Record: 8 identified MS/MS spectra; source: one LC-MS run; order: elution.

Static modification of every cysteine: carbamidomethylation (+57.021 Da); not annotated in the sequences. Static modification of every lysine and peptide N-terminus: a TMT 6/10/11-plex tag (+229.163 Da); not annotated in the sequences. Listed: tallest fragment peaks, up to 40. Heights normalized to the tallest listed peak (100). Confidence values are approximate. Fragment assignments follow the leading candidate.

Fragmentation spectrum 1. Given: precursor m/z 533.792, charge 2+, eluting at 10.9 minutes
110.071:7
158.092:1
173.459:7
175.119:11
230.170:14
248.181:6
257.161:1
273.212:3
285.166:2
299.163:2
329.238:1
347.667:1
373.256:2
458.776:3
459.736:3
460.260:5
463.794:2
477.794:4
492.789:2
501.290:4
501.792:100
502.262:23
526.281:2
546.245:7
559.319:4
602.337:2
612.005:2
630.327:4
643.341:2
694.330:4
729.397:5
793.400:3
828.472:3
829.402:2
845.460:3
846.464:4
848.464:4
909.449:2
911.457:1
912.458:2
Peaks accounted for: precursor-64^2 501.792, whole tag 230.170, y1 175.119, b5-64 729.397, b3-64 501.290, b4-64 630.327, b4 694.330, b6-64 828.472, b5 793.400, y3 373.256, y1-17 158.092, y2-17 257.161
Suggested sequence: STM[+15.9949]EVVR [90%]
Molecular formula: C41[13C]4H80N11[15N]O15S; Backbone bonds with an ion: 3 of 6; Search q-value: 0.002; From protein: Coiled-coil domain-containing protein 183 (CCDC183, Q5T5S1)

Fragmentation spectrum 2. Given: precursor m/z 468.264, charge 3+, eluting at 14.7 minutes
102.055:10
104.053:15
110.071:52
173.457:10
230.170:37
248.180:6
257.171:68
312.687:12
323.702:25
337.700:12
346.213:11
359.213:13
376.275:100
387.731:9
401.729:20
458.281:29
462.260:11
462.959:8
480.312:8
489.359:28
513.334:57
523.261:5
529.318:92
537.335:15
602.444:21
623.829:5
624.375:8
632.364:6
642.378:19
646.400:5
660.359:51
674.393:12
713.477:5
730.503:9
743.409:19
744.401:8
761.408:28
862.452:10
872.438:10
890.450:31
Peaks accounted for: y1 376.275, b3 529.318, y2^2 257.171, y2 513.334, imm(H) 110.071, b4 660.359, whole tag 230.170, b6 890.450, b2 458.281, b5 761.408, y3 642.378, imm(M) 104.053, b1 359.213, y3-18^2 312.687, precursor-18^3 462.260, b6-18 872.438, imm(E) 102.055, a6 862.452, a4 632.364
Suggested sequence: EVAMTEHK [99%]
Molecular formula: C55[13C]8H105N13[15N]2O18S; Backbone bonds with an ion: 7 of 7; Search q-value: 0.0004; From protein: Sodium/potassium-transporting ATPase subunit alpha-3 (ATP1A3, P13637)
Likely co-fragmented peptide: LHGHQILK, charge 3, m/z 468.63; its peaks: b2 480.312, y2 489.359, b3 537.335, y3 602.444, b4 674.393, y4 730.503

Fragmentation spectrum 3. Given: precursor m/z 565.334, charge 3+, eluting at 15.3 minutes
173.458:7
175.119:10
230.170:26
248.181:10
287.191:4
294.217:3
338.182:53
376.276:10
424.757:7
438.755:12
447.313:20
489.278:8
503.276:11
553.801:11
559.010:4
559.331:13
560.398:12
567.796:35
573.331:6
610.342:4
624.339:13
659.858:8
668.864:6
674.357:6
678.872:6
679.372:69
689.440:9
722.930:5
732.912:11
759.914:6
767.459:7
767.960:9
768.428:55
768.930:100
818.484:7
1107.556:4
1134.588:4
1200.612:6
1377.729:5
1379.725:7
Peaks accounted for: b5^2 567.796, whole tag 230.170, y2 447.313, b6^2 624.339, precursor-18^3 559.331, y3 560.398, b3^2 438.755, b4^2 503.276, y1 376.276, y4 689.440, b7^2 659.858, y5 818.484, b5 1134.588, y7 1107.556, b1^2 294.217
Suggested sequence: KCEEEIAK [99%]
Molecular formula: C65[13C]12H131N14[15N]3O22S; Backbone bonds with an ion: 6 of 7; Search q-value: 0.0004; From protein: Kinesin-1 heavy chain (KIF5B, P33176)

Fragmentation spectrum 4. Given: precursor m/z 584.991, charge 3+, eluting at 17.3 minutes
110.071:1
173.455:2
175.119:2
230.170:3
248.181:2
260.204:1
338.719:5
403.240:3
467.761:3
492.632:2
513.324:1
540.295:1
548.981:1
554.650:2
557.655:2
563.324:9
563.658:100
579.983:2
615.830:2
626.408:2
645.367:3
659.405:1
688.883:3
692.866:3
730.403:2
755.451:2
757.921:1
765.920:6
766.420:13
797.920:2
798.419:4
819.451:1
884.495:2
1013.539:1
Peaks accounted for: precursor-64^3 563.658, y4^2 338.719, y5^2 403.240, y6^2 467.761, y9^2 645.367, y10^2 688.883, whole tag 230.170, b5-64 755.451, y1 175.119, b6-64 884.495, b4-64 626.408, b3-64 513.324, y4-17 659.405, b7-64 1013.539, b5 819.451
Suggested sequence: M[+15.9949]SLIEEEGSKR [90%]
Molecular formula: C68[13C]8H131N17[15N]2O25S; Backbone bonds with an ion: 6 of 10; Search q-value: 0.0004; From protein: Glycogen phosphorylase, liver form (PYGL, P06737)

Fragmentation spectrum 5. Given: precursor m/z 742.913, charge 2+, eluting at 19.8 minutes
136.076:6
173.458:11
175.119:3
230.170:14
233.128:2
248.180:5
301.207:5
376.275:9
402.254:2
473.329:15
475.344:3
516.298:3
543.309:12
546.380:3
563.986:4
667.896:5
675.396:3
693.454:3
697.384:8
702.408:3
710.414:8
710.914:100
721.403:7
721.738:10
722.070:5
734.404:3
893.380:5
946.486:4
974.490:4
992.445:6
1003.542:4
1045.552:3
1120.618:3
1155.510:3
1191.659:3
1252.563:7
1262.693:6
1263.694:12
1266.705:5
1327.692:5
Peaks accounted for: precursor-64^2 710.914, whole tag 230.170, y1 376.275, b1 301.207, b7-64 946.486, y2 475.344, y8-64 1120.618, b8-64 1045.552, y4 693.454, y3 546.380, precursor-17^2 734.404, b3 516.298, b2 402.254
Suggested sequence: ATNM[+15.9949]EFAVK [90%]
Molecular formula: C60[13C]8H111N13[15N]2O19S; Backbone bonds with an ion: 7 of 8; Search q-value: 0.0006; From protein: Ribosomal protein S6 kinase alpha-3 (RPS6KA3, P51812)

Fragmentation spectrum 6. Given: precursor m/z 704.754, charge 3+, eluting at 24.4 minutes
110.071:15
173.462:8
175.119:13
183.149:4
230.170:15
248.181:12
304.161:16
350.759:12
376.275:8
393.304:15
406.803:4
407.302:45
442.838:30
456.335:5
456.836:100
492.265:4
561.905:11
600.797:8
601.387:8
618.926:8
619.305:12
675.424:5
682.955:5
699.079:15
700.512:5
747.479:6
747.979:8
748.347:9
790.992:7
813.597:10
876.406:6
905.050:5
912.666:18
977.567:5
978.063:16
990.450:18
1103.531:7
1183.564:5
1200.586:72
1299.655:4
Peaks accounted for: b4^2 456.836, y10 1200.586, b3^2 407.302, y8 990.450, b4 912.666, y2 304.161, whole tag 230.170, precursor-17^3 699.079, y1 175.119, b2^2 350.759, y5 619.305, b6^2 561.905, b3 813.597, y6 748.347, b7^2 618.926, b9^2 M+1 747.979, y10^2 600.797, y9 1103.531, b10^2 790.992, y7 876.406, b9^2 747.479, b2 700.512, y10-17 1183.564, b8^2 682.955, b12^2 905.050, y11 1299.655
Suggested sequence: LKLVPLNQESVEER [99%]
Molecular formula: C88[13C]8H164N22[15N]2O28; Backbone bonds with an ion: 11 of 13; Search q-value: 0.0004; From protein: Nuclear pore complex protein Nup93 (NUP93, Q8N1F7)

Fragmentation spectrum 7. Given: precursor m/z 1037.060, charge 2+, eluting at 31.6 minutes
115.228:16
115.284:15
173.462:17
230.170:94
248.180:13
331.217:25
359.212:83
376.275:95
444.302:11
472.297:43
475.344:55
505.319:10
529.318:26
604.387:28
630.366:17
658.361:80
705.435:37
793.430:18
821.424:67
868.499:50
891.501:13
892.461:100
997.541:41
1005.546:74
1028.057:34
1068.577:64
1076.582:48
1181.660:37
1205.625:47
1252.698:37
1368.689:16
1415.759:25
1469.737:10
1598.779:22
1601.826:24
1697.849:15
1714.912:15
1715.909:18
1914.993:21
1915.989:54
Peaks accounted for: b6 892.461, y1 376.275, whole tag 230.170, b1 359.212, b4 658.361, b7 1005.546, b5 821.424, y7 1068.577, y2 475.344, y5 868.499, b8 1076.582, b9 1205.625, b2 472.297, y6 997.541, y9 1252.698, y4 705.435, y8 1181.660, precursor-18^2 1028.057, y3 604.387, b3 529.318, y10 1415.759, a1 331.217, y12 1601.826, b12 1598.779, y13 M+1 1715.909, a5 793.430, a4 630.366, b10 1368.689, b13 1697.849, y13 1714.912, a2 444.302, b11 1469.737
Suggested sequence: ELGEYALAEYTEVK [99%]
Molecular formula: C89[13C]8H151N17[15N]2O30; Backbone bonds with an ion: 13 of 13; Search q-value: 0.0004; From protein: Retinaldehyde dehydrogenase 3 (ALDH1A3, P47895)

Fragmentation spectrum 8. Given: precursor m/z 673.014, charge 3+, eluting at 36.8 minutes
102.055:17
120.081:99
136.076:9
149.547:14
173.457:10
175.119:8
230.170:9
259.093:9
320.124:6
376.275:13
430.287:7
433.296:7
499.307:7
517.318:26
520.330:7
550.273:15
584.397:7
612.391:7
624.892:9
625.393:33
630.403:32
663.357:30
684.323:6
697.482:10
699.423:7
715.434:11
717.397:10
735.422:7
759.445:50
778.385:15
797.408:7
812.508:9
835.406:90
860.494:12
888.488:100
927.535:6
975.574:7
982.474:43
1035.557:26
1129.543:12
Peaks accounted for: b6 888.488, imm(F) 120.081, y7 835.406, b5 759.445, y8 982.474, b4 630.403, y5 663.357, b3 517.318, b7 1035.557, imm(E) 102.055, y6 778.385, y4 550.273, a6 860.494, y9 1129.543, int. EE 259.093, whole tag 230.170, y1 175.119, b3-18 499.307, b2 430.287, b4-18 612.391, int. FGD 320.124
Suggested sequence: TVSIEEFFGDLNNFR [99%]
Molecular formula: C89[13C]4H138N21[15N]O28; Backbone bonds with an ion: 11 of 14; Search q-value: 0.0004; From protein: Protein diaphanous homolog 2 (DIAPH2, O60879)

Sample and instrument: Sample species: Homo sapiens. The study asks why semen from a short ejaculatory abstinence gives better sperm quality and IVF outcomes. Normal men gave a semen sample after 3–7 days of abstinence and a second one after 1–3 hours, and sperm proteomes and protein lysine modifications were compared between the two abstinence periods. Conditions of this sample: material: sperm from semen; clinical group: normal. Digestion enzyme: trypsin. Acquisition details: instrument Orbitrap Fusion, fragmentation HCD.